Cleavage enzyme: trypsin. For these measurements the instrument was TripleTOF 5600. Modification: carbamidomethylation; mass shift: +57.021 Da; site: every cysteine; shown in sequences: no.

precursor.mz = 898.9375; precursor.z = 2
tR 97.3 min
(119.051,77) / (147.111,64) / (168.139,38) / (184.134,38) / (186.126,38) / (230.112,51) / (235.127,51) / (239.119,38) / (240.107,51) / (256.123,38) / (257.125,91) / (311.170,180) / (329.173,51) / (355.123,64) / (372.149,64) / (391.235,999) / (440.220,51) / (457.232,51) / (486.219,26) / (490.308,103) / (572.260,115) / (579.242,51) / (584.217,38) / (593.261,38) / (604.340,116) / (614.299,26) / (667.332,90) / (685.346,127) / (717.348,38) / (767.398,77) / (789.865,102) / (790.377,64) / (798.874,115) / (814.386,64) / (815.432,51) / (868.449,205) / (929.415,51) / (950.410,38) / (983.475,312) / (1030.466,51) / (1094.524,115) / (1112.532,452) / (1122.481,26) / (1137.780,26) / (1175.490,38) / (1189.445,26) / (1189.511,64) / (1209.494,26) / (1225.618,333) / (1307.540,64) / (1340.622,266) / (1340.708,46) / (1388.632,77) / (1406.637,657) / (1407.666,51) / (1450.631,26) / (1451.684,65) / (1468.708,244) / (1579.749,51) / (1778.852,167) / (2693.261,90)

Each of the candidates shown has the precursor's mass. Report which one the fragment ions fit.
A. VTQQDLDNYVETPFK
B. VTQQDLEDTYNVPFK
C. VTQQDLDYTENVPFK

B
The b and y ions that match come to 11 for A, 19 for B and 13 for C.

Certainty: 0.99
Marked peaks: 147.111: y1 | 230.112: int. TQ | 311.170: b3-H2O | 329.173: b3 | 372.149: int. QQD | 391.235: y3 | 440.220: b4-NH3 | 457.232: b4 | 486.219: int. QDLE | 490.308: y4 | 572.260: b5 | 604.340: y5 | 667.332: b6-H2O | 685.346: b6 | 767.398: y6 | 789.865: y13-H2O(2+) | 790.377: y13-NH3(2+) | 798.874: y13(2+) | 814.386: b7 | 868.449: y7 | 929.415: b8 | 983.475: y8 | 1030.466: b9 | 1094.524: y9-H2O | 1112.532: y9 | 1175.490: b10-H2O | 1225.618: y10 | 1307.540: b11 | 1340.622: y11 | 1388.632: b12-H2O | 1406.637: b12 | 1451.684: y12-NH3 | 1468.708: y12 | 1579.749: y13-NH3